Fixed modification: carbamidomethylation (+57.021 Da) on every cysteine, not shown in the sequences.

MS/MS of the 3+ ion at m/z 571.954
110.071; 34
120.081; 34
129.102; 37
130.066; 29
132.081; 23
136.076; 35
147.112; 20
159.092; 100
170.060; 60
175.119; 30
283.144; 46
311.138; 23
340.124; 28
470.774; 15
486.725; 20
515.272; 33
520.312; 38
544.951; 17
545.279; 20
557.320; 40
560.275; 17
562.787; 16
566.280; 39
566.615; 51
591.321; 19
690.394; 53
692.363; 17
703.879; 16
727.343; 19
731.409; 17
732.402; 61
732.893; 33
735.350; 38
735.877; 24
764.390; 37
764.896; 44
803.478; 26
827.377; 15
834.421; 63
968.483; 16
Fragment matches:
110.071: imm H
159.092: imm W
175.119: y1
557.320: y4
566.280: prec-NH3 3+
566.615: prec-NH3 3+ isotope
692.363: y11 2+
703.879: y12-CH4SO 2+
727.343: b7-CH4SO
735.877: y12 2+
764.390: y13 2+
764.896: y13 2+ isotope
Putative peptide: WGSALEM[+15.9949]HTKPWVR, 85%; alternatively another sequence or form, 15%
Modifications: oxidation on M7
Chemical formula: C78H116N22O20S
Monoisotopic mass: 1712.8457 Da
Matched intensity: 35%
Cleavages seen: 5 of 13
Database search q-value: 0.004
Termini: one end was not made by the enzyme
Residues the ladder does not order: A4-K10, P11-V13

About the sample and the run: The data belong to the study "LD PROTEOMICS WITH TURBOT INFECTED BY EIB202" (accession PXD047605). The sample derives from Scophthalmus maximus. Sample details: material: liver lipid droplets; time: 48 hours post-injection; treatment: PBS injection (control). The digestion used trypsin. The instrument in this experiment was Q Exactive HF; ions were fragmented by HCD.